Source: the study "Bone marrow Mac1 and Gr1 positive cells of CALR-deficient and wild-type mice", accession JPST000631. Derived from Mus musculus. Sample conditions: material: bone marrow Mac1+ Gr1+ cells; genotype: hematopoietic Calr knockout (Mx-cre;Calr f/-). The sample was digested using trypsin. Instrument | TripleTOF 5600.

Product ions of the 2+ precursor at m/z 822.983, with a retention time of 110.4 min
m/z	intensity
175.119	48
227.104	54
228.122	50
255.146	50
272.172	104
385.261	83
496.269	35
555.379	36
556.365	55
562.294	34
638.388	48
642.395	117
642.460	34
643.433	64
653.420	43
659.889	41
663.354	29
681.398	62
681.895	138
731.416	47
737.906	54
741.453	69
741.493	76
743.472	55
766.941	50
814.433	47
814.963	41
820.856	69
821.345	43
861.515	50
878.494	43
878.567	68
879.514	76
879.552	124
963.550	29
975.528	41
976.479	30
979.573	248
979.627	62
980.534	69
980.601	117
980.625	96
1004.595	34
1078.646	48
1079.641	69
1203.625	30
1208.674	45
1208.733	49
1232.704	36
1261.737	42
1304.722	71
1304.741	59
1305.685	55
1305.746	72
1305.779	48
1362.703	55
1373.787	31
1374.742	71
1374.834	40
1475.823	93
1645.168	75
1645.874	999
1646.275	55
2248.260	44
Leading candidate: LGLGPEVTHVSGLLPR (very high, 99%)
Modified residues: none | Molecular formula: C74H125N21O21 | Theoretical neutral mass: 1643.9359 Da | Matched intensity: 24% | Bond coverage: 11 of 15 | Protein: Matrix metalloproteinase-9 (Mmp9, P41245) | Protein's organism: Mus musculus | Measured neutral mass: 1643.951 Da | Residues the ladder does not order: L1-G2, P5-E6, T8-H9, G12-L13
Identified fragments: 979.57 y9, 642.40 y6, 272.17 y2, 385.26 y3, 1305.75 y12 M+1, 741.45 y7, 681.40 y13^2+, 1304.74 y12, 737.91 y14^2+, 255.15 y2-NH3, 861.52 y8-NH3, 175.12 y1, 1078.65 y10, 555.38 y5, 1373.79 b14, 663.35 internal PEVTHV